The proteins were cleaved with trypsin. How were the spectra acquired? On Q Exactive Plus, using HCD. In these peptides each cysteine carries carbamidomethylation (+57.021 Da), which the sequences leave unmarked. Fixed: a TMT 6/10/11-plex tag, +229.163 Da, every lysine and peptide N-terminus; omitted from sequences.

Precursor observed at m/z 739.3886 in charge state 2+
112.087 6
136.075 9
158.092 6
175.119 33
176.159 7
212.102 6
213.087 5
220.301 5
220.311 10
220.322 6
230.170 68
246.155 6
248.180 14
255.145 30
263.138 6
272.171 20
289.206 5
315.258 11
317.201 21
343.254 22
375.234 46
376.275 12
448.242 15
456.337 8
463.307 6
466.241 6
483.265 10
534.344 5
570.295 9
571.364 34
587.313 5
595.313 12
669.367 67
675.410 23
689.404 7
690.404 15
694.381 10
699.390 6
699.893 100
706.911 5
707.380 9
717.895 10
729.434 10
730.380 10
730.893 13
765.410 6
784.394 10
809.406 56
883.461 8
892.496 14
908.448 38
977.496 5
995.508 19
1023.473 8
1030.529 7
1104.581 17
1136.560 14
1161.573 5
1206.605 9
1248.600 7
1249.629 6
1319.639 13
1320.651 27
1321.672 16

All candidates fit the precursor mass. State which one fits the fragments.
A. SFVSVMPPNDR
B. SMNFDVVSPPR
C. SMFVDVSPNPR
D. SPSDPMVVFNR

SMFVDVSPNPR, listed as C.

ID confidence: very high
Peak assignments: [(112.087, "imm R-17"), (158.092, "y1-17"), (175.119, "y1"), (230.170, "cleaved tag"), (255.145, "y2-17"), (272.171, "y2"), (289.206, "a1"), (317.201, "b1"), (448.242, "b2"), (466.241, "y4-17"), (483.265, "y4"), (570.295, "y5"), (595.313, "b3"), (669.367, "y6"), (694.381, "b4"), (730.380, "parent-18^2"), (784.394, "y7"), (809.406, "b5"), (883.461, "y8"), (977.496, "b7-18"), (995.508, "b7"), (1030.529, "y9"), (1161.573, "y10"), (1206.605, "b9")]